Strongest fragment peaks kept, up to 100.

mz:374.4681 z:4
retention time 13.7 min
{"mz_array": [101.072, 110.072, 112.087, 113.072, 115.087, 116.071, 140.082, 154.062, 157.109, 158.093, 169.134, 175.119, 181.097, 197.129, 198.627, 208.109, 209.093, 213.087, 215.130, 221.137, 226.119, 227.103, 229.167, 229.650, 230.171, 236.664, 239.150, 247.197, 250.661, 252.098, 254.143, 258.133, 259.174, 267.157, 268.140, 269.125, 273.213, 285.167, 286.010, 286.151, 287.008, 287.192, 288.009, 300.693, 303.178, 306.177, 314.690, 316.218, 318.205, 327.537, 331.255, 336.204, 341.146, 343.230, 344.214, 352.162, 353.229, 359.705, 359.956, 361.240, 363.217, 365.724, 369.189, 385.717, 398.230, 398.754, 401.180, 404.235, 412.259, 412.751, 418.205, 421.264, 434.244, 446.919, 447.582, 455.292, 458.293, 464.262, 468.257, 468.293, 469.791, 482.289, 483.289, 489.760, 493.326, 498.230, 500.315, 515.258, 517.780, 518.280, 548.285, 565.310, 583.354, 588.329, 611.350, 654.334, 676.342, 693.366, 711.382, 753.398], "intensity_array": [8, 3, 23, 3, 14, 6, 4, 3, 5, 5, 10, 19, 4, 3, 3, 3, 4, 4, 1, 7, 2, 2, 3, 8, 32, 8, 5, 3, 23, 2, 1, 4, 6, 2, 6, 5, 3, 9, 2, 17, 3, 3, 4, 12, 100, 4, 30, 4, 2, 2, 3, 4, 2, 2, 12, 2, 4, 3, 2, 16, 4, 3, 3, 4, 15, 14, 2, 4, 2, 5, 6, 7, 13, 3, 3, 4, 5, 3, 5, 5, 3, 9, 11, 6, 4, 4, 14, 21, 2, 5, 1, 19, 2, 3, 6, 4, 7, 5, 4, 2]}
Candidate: [TMT6plex]-NRQPVRPDQR - 0.99
Modified residues: a TMT 6/10/11-plex tag on the N-terminus; Elemental formula: C59[13C]4H108N23[15N]O18; Bonds covered: 9 of 9; Taxon: Mus musculus; Neutral mass: 1493.843 Da
Peak assignments: {"175.119": "y1", "303.178": "y2", "418.205": "y3", "515.258": "y4", "258.133": "y4++", "385.717": "y6++", "434.244": "y7++", "344.214": "b1", "500.315": "b2", "250.661": "b2++", "314.690": "b3++", "363.217": "b4++", "412.751": "b5++", "327.537": "b6+++", "398.230": "b8+++", "157.109": "y1-H2O", "158.093": "y1-NH3", "285.167": "y2-H2O", "286.151": "y2-NH3", "401.180": "y3-NH3", "498.230": "y4-NH3", "654.334": "y5-NH3", "753.398": "y6-NH3", "489.760": "y8-NH3++", "483.289": "b2-NH3", "611.350": "b3-NH3", "306.177": "b3-NH3++", "404.235": "b5-NH3++", "482.289": "b6-NH3++", "588.329": "b8-NH3++", "316.218": "a1", "169.134": "internal PV-CO", "197.129": "internal PV", "213.087": "internal PD", "226.119": "internal QP", "341.146": "internal PDQ", "353.229": "internal PVR", "369.189": "internal RPD", "468.257": "internal VRPD", "565.310": "internal PVRPD", "693.366": "internal PVRPDQ", "101.072": "immonium Q", "112.087": "immonium R-NH3", "230.171": "intact tag"}

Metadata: The specimen is from Mus musculus. Experimental condition: material: skeletal muscle. Peptides were generated by digestion with trypsin. Recorded on Q Exactive HF.